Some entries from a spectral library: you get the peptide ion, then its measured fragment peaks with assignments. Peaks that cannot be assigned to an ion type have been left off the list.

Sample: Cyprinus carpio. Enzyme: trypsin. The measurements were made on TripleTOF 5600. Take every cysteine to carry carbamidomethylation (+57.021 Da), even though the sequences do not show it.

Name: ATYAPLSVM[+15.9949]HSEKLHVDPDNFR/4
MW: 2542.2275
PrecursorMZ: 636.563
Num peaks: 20
102.0549 5 imm. E
110.0697 8 imm. H
120.0814 6 imm. F
136.0755 20 imm. Y
173.0891 5 b2
175.1164 6 y1
298.1765 7 int(PLS)
318.1451 9 b3-H2O
336.1608 6 b3
352.1609 4 int(HVD)
427.1826 16 int(VDPD)
436.2361 14 y3
631.2813 4 y5-NH3
648.3101 100 y5
713.0244 15 y18+++
763.3387 14 y6
862.4116 12 y7
963.9599 4 y16++
999.4715 7 y8
1112.5566 7 y9
Probability correct: 99%

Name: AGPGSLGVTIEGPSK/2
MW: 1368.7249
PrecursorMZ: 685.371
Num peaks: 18
129.1019 4 y1-H2O
130.0887 5 y1-NH3
331.1985 11 y3
352.1608 14 b5-H2O
370.1733 11 b5
388.2145 29 y4
412.2163 7 int(PGSLG)
483.2622 9 b6
499.2457 9 y5-H2O
517.2608 23 y5
612.3392 16 y6-H2O
621.3434 63 y13++
731.3890 31 y7
830.4644 16 y8
887.4819 100 y9
1000.5595 31 y10
1087.5930 38 y11
1144.6074 20 y12
Probability correct: 99%

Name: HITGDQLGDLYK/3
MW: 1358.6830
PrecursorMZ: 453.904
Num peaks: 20
110.0720 5 imm. H
129.1041 24 y1-H2O
136.0778 15 imm. Y
147.1129 15 y1
223.1540 26 a2
251.1500 26 b2
286.1400 26 int(LGD)
310.1771 22 y2
409.2257 13 b4
423.2622 21 y3
524.2475 34 b5
595.3069 100 y5
624.3069 7 a6
634.2922 19 b6-H2O
635.2867 7 b6-NH3
652.3121 47 b6
691.3699 6 y6-NH3
708.3848 28 y6
819.4180 6 y7-NH3
1204.6052 2 y11-H2O
Probability correct: 99%